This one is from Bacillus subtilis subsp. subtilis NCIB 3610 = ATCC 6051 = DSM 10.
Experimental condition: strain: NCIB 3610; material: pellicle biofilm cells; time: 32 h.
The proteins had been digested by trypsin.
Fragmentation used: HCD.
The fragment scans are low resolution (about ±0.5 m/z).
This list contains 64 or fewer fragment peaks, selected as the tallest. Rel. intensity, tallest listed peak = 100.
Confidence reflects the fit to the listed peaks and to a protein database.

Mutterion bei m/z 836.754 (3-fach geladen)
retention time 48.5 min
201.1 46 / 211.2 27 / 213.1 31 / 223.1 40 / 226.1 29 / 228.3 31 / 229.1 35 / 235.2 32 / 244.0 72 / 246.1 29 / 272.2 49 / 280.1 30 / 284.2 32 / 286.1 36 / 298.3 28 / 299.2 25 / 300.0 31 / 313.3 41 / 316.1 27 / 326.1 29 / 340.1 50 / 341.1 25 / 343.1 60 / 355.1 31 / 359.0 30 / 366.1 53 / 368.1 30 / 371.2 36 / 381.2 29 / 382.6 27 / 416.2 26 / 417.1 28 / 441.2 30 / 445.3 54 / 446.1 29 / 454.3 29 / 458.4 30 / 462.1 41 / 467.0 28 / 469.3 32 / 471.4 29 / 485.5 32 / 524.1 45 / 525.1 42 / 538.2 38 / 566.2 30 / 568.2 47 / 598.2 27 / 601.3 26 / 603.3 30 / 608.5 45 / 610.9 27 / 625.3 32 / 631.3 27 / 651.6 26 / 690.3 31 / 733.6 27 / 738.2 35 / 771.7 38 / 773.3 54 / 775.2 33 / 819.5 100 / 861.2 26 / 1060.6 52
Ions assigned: 246.1 -> y2+ +VK; 445.3 -> y4+ +QA; 608.5 -> y5+ +Y; 773.3 -> y14++; 462.1 -> b5+; 228.3 -> y2-H2O+
Interpretation: AIGYGM(ox)PGVTVNGNDPLEVYQAVK 90%
Modified residues: oxidation on M6; Chemical formula: C111H174N28O36S; Cleavages seen: 5 of 23; Protein's organism: Bacillus subtilis; Precursor neutral mass: 2507.240 Da